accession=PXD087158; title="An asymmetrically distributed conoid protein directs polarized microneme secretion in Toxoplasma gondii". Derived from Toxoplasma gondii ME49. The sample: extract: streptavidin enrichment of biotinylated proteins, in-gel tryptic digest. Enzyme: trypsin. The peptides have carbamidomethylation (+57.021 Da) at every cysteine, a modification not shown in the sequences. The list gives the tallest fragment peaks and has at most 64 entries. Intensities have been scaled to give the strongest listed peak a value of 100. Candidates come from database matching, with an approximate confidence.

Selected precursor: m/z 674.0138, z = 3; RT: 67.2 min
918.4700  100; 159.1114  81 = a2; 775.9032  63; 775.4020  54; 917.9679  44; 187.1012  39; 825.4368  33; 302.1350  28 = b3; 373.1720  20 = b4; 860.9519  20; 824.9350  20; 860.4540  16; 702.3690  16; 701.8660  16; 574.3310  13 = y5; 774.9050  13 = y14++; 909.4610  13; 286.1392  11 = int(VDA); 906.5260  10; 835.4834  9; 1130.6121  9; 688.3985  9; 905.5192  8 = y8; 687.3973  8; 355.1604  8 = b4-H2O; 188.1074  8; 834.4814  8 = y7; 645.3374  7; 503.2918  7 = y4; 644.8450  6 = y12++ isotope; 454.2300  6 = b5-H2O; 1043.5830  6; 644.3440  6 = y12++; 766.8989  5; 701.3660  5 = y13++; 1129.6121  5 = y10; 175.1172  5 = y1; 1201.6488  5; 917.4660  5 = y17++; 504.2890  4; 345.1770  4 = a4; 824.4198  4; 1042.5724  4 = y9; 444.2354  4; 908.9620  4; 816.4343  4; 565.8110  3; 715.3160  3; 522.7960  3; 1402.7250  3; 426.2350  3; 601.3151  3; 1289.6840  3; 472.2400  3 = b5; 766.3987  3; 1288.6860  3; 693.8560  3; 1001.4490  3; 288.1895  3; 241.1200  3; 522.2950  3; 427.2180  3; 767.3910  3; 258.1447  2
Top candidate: SVDAVFNSASHAFLASQLR (very strong)
Elemental formula: C89H138N26O28
Precursor mass error: +1.1 ppm
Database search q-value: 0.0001
From protein: AP2 domain transcription factor AP2XI-2 (AP2XI2, A0A125YJB8)
Taxon: Toxoplasma gondii
Stretches of unproven order: S1-V2, S8-A9, F13-L14, S16-L18